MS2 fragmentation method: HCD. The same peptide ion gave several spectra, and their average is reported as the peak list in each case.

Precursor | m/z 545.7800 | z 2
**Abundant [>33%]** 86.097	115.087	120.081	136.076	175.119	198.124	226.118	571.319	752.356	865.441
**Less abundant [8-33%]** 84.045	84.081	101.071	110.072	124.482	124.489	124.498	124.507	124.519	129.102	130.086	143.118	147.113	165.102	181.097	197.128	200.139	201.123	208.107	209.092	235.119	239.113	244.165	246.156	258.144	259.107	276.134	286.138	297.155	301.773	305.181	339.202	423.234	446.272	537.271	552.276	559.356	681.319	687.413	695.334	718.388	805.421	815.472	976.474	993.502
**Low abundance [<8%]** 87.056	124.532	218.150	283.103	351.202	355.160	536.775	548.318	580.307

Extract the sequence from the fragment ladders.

The precursor appears at m/z 545.7800 with charge 2+; its neutral mass is 1089.545 Da.

y ions: C-terminus first, starting mass water plus a proton (19.018):
y1 175.119: +156.101 = R
y3 423.234: +248.115 = possibly F + T
y4 552.276: +129.042 = E
y5 681.319: +129.043 = E
y6 752.356: +71.037 = A
y7 865.441: +113.085 = L/I
y8 993.502: +128.061 = Q
Difference between MH+ and the last y ion: 97.05 = P

From the N-terminus, the b series, with one proton (1.007) as its origin:
b2 226.118: +225.111 = possibly P + Q
b3 339.202: +113.084 = L/I

Result: PQLAEE{248.115}R, incomplete where a mass is shown. Mass does not tell L from I, so L stands for either.

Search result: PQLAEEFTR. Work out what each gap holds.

The gap of 248.115 is FT, calculated 248.116.
The whole peptide comes to 1089.545 Da, against 1089.545 measured.

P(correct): 99%
Marked peaks: {"84.045": "immonium E-H2O", "86.097": "immonium L/I", "101.071": "immonium Q", "120.081": "immonium F", "175.119": "y1", "198.124": "a2", "208.107": "b2-H2O", "209.092": "b2-NH3", "226.118": "b2", "339.202": "b3", "423.234": "y3", "536.775": "parent-H2O^2", "537.271": "parent-NH3^2", "552.276": "y4", "681.319": "y5", "752.356": "y6", "865.441": "y7", "976.474": "y8-NH3", "993.502": "y8"}